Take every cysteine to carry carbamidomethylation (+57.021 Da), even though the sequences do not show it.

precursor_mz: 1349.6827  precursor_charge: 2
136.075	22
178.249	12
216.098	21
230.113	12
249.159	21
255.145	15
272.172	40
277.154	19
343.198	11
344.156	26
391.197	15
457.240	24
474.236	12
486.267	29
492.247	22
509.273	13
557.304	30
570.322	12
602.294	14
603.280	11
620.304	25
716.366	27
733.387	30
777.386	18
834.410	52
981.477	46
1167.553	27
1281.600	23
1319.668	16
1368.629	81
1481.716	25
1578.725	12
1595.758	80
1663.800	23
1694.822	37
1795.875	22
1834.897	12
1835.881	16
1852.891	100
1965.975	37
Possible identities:
* YINTQLLGTVNLSNWFGGYAGE[Methyl]PR[Methyl], 85%
Modifications: methylation on E22 and methylation on R24 | Formula: C124H184N32O36 | Precursor mass error: -1.6 ppm | Intensity explained: 88% | Bond coverage: 18 of 23 | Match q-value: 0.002 | Precursor neutral mass: 2697.351 Da
Labelled peaks:
136.075	22 imm(Y)
178.249	12 ?
216.098	21 NT internal
230.113	12 TQ internal
249.159	21 a2+
255.145	15 ?
272.172	40 ?
277.154	19 b2+
343.198	11 TQL internal
344.156	26 NTQ internal
391.197	15 b3+
457.240	24 INTQ internal
474.236	12 b4-H2O+
486.267	29 y4+
492.247	22 b4+
509.273	13 ?
557.304	30 y5+
570.322	12 ?
602.294	14 b5-H2O+
603.280	11 b5-NH3+
620.304	25 b5+
716.366	27 b6-NH3+
733.387	30 b6+
777.386	18 y7+
834.410	52 y8+
981.477	46 y9+
1167.553	27 y10+
1281.600	23 y11+
1319.668	16 ?
1368.629	81 y12+
1481.716	25 y13+
1578.725	12 y14-NH3+
1595.758	80 y14+
1663.800	23 ?
1694.822	37 y15+
1795.875	22 y16+
1834.897	12 y17-H2O+
1835.881	16 y17-NH3+
1852.891	100 y17+
1965.975	37 y18+

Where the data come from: Species sampled: Prevotella intermedia ATCC 25611 = DSM 20706. Experimental condition: strain: ATCC 25611. Proteolysis was carried out with trypsin. Mass spectrometer: Orbitrap Fusion Lumos.